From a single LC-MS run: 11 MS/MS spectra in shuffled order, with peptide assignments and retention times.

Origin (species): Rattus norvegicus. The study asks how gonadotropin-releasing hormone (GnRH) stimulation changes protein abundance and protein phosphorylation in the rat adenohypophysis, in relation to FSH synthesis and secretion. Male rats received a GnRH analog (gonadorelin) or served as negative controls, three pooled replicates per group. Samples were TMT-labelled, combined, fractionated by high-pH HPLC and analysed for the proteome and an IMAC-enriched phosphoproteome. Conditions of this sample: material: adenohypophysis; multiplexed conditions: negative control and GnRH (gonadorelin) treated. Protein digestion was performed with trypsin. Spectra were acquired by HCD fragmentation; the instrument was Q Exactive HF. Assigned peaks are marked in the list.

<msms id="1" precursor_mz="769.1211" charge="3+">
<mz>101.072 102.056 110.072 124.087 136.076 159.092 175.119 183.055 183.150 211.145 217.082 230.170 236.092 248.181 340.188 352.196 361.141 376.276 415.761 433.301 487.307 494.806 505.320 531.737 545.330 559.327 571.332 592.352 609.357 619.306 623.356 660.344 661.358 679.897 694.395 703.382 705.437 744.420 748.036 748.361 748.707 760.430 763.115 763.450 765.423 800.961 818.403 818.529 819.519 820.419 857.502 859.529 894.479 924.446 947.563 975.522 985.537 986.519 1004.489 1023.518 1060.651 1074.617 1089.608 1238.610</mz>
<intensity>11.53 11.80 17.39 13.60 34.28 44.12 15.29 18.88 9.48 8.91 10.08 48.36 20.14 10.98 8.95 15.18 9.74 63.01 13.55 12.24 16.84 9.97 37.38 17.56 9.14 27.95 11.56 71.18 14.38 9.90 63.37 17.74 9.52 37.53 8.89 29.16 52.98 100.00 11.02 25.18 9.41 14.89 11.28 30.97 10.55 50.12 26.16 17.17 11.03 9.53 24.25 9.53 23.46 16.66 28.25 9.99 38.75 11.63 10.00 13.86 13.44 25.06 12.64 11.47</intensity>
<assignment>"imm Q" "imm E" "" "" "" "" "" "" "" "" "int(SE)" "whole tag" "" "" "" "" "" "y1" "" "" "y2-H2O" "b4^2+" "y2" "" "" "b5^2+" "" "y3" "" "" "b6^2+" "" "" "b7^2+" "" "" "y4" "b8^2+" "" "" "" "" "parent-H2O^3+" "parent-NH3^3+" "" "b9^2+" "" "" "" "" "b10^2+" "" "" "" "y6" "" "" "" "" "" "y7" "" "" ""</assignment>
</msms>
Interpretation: (+229.16)-K(+229.16)LC(+57.02)QEQLELLSEK(+229.16) (99%)
Elution time: 43.7 minutes

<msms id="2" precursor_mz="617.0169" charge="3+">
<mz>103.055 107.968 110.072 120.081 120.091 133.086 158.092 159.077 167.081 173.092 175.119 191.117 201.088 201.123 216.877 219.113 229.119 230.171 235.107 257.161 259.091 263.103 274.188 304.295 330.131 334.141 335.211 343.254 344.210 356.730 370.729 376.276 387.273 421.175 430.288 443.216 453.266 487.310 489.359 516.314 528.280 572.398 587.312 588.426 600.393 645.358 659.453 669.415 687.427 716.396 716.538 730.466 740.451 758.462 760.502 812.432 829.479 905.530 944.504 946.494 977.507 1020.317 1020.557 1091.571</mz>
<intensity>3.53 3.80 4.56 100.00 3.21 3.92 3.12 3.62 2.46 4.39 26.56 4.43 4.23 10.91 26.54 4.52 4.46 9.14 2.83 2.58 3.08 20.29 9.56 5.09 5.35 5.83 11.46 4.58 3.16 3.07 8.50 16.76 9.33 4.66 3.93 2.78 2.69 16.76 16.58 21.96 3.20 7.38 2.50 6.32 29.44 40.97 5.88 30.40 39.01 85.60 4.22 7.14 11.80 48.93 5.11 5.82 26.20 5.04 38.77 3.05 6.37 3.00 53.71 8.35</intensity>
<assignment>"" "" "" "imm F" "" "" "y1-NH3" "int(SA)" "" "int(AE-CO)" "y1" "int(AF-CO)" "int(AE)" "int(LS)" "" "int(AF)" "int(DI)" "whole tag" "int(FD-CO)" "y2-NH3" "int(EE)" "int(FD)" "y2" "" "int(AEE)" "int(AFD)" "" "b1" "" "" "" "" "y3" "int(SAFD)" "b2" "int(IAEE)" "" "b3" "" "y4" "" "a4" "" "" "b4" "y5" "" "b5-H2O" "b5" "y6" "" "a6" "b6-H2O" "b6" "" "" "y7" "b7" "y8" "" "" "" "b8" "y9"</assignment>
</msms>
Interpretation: (+229.16)-LSGLSAFDIAEELVR (99%)
Elution time: 56.2 minutes

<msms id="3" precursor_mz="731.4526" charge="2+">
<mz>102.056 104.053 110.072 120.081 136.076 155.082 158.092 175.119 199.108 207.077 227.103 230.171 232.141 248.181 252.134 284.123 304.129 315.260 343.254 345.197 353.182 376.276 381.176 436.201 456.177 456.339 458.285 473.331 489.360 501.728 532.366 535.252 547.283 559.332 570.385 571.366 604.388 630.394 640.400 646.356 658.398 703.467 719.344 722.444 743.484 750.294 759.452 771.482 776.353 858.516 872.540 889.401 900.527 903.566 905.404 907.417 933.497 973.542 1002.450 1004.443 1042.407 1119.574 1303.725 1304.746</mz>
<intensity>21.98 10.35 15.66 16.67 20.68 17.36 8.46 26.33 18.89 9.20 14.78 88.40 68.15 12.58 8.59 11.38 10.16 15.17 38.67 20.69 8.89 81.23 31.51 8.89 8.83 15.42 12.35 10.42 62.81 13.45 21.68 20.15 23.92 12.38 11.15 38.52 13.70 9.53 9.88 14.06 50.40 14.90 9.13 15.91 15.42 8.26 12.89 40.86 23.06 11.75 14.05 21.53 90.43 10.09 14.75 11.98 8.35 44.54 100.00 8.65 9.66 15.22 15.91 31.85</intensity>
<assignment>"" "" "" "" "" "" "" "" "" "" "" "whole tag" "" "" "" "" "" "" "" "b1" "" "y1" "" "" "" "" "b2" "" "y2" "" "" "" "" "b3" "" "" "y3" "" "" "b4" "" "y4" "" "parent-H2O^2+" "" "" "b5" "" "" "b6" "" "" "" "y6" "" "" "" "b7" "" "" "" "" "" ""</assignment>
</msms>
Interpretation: (+229.16)-DLTSIVDIK(+229.16) (99%)
Probable second peptide in the scan: (+229.16)-LLDSLEPPGEPGPSTSIPENDTVDGR, 4+, precursor 731.12. Ions: 175.12 -> y1; 232.14 -> y2; 456.34 -> b2; 547.28 -> y5; 571.37 -> b3; 658.40 -> b4; 771.48 -> b5; 776.35 -> y7; 900.53 -> b6; 1002.45 -> y9
Elution time: 47.5 minutes

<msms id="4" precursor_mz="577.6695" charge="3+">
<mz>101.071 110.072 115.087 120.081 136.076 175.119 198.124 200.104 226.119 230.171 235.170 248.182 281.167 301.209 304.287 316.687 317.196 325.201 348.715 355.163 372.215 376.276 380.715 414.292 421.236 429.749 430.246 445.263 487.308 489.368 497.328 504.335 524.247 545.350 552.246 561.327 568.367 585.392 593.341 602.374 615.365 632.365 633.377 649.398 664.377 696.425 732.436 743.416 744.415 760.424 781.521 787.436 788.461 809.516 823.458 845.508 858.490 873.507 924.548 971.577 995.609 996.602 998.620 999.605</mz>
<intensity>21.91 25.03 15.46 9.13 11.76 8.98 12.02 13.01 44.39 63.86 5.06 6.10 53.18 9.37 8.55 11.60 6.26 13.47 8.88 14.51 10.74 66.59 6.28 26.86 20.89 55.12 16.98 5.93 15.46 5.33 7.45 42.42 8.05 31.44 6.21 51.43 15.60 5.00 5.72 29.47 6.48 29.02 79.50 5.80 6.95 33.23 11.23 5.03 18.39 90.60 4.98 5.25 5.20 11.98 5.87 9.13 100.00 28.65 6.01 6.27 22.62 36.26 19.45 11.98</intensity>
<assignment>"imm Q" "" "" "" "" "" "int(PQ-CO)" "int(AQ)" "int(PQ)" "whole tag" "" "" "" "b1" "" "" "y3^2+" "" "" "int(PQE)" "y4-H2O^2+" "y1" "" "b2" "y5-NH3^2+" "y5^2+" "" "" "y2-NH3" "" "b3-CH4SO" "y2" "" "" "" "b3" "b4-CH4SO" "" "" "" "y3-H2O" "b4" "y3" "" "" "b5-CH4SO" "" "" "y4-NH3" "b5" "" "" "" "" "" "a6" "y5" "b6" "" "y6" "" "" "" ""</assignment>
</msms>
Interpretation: (+229.16)-AIM(+15.99)AQLPQEQK(+229.16) (99%)
Elution time: 32.5 minutes

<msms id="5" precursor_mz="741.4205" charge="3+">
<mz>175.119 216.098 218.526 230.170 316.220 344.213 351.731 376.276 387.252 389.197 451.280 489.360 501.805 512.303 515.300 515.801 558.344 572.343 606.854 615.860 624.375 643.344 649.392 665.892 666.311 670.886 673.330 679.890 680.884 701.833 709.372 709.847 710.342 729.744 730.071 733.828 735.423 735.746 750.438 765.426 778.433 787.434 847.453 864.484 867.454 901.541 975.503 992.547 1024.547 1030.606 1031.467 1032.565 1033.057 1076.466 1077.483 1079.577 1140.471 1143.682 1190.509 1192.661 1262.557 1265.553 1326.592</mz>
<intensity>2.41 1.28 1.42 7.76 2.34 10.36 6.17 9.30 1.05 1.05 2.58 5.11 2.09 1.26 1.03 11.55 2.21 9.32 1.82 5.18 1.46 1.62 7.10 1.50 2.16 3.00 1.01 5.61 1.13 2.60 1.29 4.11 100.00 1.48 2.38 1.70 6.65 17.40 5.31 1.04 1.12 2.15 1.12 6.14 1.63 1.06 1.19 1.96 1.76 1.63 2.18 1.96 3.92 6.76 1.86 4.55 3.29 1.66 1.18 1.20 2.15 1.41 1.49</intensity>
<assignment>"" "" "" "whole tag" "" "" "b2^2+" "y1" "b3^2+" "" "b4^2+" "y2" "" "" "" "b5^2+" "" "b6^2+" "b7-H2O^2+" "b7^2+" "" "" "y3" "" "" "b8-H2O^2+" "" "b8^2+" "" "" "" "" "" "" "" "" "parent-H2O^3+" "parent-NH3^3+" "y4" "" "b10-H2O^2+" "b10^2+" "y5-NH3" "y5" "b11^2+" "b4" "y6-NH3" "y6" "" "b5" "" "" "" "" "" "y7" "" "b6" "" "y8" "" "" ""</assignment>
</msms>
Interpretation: (+229.16)-K(+229.16)DAQELSQNTC(+57.02)IK(+229.16) (99%)
Elution time: 27.1 minutes

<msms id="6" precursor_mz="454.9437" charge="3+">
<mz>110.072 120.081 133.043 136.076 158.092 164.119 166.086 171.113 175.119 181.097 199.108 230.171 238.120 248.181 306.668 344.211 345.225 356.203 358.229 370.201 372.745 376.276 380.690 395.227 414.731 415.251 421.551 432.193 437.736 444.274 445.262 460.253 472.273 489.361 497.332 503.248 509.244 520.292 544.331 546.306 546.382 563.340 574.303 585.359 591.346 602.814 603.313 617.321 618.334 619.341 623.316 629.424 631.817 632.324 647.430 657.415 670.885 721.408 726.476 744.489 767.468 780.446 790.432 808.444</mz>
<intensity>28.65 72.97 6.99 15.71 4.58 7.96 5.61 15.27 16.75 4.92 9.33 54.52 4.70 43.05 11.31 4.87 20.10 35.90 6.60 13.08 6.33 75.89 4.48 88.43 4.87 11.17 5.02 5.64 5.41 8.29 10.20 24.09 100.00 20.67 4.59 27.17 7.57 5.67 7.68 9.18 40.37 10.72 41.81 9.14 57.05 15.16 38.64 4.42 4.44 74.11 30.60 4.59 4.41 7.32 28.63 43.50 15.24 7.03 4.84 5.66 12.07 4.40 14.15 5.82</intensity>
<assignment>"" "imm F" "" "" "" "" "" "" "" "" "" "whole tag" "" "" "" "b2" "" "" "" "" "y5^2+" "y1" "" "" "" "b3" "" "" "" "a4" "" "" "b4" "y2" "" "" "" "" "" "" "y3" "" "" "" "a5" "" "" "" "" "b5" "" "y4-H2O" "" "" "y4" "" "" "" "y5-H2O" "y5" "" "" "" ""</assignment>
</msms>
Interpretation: (+229.16)-GGAGFPTGLK(+229.16) (99%)
Elution time: 37.1 minutes

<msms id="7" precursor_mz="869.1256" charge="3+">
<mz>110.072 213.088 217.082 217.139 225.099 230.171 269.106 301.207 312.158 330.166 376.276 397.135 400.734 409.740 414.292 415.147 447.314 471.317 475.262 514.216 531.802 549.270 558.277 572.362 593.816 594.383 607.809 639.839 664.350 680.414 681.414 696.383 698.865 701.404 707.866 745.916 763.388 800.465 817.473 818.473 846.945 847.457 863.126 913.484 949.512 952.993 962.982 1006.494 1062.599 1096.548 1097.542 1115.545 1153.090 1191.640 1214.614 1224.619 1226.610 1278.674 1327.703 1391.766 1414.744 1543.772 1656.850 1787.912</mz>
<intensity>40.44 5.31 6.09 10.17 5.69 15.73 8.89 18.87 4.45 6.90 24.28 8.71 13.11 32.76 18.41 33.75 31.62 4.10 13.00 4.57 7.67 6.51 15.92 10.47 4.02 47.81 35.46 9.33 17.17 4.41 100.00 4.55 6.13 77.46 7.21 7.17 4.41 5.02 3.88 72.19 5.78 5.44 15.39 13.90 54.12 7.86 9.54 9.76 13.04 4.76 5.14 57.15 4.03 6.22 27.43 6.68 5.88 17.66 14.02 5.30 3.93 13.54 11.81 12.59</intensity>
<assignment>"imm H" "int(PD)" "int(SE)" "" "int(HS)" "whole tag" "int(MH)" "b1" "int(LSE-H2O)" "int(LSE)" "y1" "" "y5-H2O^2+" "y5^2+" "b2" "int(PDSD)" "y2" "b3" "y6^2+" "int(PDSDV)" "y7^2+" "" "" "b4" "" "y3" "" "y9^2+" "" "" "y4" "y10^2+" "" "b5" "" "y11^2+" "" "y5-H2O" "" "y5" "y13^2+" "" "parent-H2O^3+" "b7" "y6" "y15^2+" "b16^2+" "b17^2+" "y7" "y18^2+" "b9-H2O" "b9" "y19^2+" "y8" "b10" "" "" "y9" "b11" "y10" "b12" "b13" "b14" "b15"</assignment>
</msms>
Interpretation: (+229.16)-AIGTEPDSDVLSEIMHSFAK(+229.16) (99%)
Elution time: 54.3 minutes

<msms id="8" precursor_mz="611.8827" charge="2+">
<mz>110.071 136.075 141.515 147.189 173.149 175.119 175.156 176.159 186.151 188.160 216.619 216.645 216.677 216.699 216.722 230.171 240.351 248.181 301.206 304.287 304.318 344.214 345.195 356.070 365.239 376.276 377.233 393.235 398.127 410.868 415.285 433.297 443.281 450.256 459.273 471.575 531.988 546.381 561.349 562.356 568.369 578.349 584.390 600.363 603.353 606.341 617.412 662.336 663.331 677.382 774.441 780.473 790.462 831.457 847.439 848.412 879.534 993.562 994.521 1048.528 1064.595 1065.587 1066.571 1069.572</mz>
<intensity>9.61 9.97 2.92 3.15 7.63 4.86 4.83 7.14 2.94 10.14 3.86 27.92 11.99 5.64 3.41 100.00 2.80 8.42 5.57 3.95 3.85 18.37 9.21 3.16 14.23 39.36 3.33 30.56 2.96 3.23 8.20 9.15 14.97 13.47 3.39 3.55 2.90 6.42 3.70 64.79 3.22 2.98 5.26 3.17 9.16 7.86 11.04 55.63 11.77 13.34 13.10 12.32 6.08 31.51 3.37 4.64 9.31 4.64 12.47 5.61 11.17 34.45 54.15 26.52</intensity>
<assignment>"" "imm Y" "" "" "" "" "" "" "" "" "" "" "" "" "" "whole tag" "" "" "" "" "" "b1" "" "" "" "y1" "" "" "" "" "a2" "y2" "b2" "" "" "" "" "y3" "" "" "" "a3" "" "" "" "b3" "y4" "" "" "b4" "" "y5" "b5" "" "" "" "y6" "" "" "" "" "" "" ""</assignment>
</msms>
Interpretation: (+229.16)-NVYALGK(+229.16) (99%)
Elution time: 32.6 minutes

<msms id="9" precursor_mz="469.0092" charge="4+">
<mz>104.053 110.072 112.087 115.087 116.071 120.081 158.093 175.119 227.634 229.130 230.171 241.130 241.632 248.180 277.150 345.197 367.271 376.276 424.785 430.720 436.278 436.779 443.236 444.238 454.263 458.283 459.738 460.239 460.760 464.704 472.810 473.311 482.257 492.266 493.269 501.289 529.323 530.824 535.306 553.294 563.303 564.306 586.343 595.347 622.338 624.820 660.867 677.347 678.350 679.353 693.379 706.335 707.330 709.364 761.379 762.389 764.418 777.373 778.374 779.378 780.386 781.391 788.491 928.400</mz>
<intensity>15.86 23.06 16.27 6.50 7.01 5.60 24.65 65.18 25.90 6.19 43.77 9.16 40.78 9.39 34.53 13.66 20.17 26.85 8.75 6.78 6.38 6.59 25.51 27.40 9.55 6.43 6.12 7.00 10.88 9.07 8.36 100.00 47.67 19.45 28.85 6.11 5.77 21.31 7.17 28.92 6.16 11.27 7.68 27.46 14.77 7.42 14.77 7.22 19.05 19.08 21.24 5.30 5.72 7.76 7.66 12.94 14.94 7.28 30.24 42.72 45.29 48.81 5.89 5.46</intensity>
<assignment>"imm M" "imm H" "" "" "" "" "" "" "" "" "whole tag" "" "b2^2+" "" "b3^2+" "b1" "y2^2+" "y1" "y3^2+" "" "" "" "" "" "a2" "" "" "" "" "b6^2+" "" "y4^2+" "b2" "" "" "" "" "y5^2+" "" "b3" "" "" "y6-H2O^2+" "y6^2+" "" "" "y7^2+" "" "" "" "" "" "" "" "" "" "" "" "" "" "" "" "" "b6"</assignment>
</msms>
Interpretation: (+229.16)-DHAMEDPDK(+229.16)K(+229.16) (99%)
Elution time: 16.3 minutes

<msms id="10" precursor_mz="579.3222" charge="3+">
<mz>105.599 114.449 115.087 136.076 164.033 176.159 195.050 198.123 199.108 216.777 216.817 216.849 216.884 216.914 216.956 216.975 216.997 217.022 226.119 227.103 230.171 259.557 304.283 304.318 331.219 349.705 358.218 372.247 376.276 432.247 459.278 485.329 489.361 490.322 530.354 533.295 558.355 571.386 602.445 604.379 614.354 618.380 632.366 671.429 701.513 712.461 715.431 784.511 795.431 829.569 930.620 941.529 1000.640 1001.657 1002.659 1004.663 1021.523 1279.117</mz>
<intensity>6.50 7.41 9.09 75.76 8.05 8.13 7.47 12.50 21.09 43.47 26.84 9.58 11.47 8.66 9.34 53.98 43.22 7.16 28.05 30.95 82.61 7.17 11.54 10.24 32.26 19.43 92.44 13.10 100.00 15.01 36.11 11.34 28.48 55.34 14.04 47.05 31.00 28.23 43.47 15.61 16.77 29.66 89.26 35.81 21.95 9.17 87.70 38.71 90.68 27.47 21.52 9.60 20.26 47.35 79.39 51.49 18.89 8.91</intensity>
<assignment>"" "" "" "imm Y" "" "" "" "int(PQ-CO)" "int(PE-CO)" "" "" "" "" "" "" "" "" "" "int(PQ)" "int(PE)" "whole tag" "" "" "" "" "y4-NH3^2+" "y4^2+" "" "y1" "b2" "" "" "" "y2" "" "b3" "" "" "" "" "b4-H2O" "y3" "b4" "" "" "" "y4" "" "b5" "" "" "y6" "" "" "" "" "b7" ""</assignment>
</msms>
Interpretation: (+229.16)-MATVYPEPQNK(+229.16) (99%)
Elution time: 32.8 minutes

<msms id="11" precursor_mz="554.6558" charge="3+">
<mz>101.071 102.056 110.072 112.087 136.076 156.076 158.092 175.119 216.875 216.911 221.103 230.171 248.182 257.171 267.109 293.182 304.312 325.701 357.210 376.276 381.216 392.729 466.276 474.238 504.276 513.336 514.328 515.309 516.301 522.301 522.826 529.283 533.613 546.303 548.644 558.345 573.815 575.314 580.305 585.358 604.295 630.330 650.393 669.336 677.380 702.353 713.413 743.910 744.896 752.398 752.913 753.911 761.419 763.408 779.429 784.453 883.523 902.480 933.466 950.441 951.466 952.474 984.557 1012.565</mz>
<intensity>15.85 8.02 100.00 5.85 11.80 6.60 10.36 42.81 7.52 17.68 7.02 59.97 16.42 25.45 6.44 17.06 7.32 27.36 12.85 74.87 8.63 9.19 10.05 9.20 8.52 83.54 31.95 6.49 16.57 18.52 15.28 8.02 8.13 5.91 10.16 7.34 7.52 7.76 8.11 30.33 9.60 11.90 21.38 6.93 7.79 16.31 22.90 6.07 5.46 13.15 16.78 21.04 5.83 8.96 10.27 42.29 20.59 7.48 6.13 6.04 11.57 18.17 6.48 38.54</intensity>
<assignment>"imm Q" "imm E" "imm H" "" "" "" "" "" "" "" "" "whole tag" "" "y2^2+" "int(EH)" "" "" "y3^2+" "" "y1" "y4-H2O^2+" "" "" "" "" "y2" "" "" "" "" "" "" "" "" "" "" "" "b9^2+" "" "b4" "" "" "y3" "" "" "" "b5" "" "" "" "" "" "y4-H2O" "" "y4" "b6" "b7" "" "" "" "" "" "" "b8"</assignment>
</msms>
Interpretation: (+229.16)-GNLAQAVEHHK(+229.16) (99%)
Elution time: 20.6 minutes